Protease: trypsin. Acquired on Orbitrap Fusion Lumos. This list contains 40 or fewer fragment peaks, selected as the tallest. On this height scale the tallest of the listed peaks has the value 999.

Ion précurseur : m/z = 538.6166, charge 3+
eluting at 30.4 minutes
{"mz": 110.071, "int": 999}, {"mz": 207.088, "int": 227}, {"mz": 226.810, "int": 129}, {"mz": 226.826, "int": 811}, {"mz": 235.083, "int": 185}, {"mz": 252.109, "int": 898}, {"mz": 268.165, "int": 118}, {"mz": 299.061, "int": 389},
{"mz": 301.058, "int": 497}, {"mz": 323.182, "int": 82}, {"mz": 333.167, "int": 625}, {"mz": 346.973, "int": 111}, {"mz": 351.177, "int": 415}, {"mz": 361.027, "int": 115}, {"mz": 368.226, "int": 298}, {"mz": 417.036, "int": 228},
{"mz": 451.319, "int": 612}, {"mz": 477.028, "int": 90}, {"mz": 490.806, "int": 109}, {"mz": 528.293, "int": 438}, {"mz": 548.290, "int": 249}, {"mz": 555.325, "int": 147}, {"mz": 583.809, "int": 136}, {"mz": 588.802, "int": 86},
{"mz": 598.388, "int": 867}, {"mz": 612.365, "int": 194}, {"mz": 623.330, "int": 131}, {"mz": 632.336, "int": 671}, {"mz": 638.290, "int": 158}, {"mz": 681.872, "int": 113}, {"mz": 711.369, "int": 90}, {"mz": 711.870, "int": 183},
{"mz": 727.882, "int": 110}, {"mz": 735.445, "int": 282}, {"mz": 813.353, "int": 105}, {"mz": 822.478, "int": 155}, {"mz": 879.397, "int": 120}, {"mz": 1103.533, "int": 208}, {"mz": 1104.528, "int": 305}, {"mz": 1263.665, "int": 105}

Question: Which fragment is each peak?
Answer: y1 (451.319); y2 (598.388); y3 (735.445); y3^2 (368.226); y4 (822.478); y7^2 (548.290); y8^2 (583.809); y9 (1263.665); y9^2 (632.336); y10^2 (681.872); b2 (252.109); b3 (351.177); b9 (879.397); y9-H2O^2 (623.330); b2-NH3 (235.083); b3-H2O (333.167); a3 (323.182); internal VPA (268.165); immonium H (110.071)

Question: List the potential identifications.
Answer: HNVPAGSESHFK(+304.21) (confidence 99%)

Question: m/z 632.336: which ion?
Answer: The ion observed at m/z 632.336 is y9^2. It represents the last 9 residues (PAGSESHFK), charge 2+.

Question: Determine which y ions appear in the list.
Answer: y1, y2, y3, y4, y7, y8, y9 and y10.

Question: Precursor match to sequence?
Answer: Referenced to the computed m/z of 538.6167, the error is -0.2 ppm.

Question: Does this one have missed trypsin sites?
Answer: None present.